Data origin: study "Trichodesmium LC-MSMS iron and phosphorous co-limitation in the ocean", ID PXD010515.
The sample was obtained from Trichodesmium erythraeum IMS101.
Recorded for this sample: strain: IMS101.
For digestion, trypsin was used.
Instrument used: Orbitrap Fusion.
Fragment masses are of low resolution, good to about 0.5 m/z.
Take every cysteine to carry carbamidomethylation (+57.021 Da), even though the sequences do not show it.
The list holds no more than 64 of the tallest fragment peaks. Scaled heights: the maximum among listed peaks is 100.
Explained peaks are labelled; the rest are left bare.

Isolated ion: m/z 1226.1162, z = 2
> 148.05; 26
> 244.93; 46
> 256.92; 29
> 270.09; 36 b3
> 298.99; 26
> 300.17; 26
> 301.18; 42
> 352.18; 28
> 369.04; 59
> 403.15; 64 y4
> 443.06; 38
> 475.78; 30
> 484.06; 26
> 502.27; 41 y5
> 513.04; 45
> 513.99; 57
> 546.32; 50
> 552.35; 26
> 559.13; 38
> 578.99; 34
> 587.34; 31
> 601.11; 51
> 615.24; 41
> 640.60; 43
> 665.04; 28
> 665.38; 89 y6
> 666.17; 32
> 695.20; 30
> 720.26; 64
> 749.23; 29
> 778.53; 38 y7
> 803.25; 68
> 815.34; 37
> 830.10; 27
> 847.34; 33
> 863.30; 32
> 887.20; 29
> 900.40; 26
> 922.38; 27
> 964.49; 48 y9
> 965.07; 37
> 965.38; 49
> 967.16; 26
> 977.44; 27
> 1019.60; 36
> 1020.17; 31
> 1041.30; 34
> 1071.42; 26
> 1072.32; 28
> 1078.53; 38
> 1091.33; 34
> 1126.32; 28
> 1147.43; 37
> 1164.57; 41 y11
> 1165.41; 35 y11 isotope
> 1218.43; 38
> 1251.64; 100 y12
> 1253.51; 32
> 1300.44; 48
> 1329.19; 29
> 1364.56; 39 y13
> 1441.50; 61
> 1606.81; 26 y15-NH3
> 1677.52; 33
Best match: LGVDEWQQMLSSLGELYVQGAK
Estimated confidence: 90%
Formula: C109H171N27O35S
Precursor mass error: +1.1 ppm
Matched intensity: 22%
Cleavages seen: 9 of 21
Source protein: Beta-ketoacyl synthase (Tery_3819, Q10Y11)
Location: 849-870
Taxon: Trichodesmium erythraeum
Observed mass: 2450.218 Da
Order not shown by the fragments: L1-V3, D4-M9, S12-L13, G14-E15, Q19-K22